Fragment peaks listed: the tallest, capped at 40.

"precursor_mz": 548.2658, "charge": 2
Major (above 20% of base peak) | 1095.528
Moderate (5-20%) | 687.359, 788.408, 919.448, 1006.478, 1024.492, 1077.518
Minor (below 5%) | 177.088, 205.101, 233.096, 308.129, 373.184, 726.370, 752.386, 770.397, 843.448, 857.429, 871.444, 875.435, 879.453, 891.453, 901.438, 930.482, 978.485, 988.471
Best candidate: SERWKTMSA
Estimated confidence: firm
Modifications: none
Monoisotopic mass: 1094.5179 Da
Mass error: -0.8 ppm
Intensity explained: 82%
Annotation: y2 177.088, y3 308.129, b3 373.184, b5 687.359, b6-H2O 770.397, b6 788.408, y7 879.453, a7 891.453, b7-H2O 901.438, b7 919.448, a8 978.485, b8-H2O 988.471, b8 1006.478, p 1095.528

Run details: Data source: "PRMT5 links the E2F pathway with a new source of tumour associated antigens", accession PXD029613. The origin of the sample is Homo sapiens. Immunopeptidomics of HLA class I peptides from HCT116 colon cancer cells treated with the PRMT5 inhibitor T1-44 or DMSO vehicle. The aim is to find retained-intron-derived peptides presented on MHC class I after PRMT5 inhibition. Experimental condition: strain: HCT116; material: colon cancer cells. A protease was not used on the sample before the peptides were measured. MS used: Orbitrap Fusion Lumos.